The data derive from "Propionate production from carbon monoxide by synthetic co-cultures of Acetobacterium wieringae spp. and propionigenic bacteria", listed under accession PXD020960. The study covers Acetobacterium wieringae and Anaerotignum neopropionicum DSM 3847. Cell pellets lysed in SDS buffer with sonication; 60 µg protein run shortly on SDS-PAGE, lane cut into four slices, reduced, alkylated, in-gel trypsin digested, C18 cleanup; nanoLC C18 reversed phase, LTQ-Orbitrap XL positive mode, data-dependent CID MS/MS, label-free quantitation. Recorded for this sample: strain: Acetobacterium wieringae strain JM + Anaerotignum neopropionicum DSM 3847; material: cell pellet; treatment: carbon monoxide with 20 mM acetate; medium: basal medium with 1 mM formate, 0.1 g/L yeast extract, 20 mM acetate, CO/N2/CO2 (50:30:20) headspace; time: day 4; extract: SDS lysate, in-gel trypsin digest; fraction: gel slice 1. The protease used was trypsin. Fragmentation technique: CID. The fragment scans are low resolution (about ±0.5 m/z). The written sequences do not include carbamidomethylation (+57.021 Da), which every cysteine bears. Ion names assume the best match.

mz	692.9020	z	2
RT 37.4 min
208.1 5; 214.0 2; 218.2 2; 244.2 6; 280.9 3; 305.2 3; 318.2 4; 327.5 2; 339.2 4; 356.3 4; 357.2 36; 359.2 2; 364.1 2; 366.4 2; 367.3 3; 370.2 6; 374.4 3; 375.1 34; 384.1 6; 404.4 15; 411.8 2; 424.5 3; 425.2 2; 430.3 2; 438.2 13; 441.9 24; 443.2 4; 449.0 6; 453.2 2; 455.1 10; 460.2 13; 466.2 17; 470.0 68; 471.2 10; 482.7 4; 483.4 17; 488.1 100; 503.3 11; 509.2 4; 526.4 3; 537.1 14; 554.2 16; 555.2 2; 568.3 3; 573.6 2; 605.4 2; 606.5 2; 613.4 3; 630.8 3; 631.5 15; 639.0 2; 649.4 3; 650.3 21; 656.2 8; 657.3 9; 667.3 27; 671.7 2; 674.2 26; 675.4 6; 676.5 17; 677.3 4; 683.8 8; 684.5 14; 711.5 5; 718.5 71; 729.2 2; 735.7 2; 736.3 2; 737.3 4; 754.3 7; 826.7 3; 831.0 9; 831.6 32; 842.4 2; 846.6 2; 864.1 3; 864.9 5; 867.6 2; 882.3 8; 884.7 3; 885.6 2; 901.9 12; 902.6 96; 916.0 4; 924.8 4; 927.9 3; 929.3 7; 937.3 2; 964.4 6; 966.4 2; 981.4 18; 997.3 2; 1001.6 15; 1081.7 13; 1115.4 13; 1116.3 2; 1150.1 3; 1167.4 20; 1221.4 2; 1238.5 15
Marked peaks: 218.2 y2 +AK, 404.4 y3 +W, 503.3 y4 +V, 631.5 y5 +Q, 718.5 y6 +S, 831.6 y7 +I, 902.6 y8 +A, 1001.6 y9 +V, 1115.4 y10 +N, 483.4 b5, 554.2 b6 +A, 667.3 b7 +I, 882.3 b9 +SQ, 981.4 b10 +V, 1167.4 b11 +W, 1238.5 b12 +A, 613.4 y5-H2O, 367.3 b4-NH3, 466.2 b5-NH3, 649.4 b7-H2O, 650.3 b7-NH3, 356.3 a4, 526.4 a6, 555.2 b6 13C, 1116.3 y10 13C
Matches: {"LGVNVAISQVWAK": "99%"}
Elemental formula: C64H105N17O17
Precursor mass error: +1.5 ppm
Cleavages seen: 10 of 12
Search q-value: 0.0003
Measured neutral mass: 1383.789 Da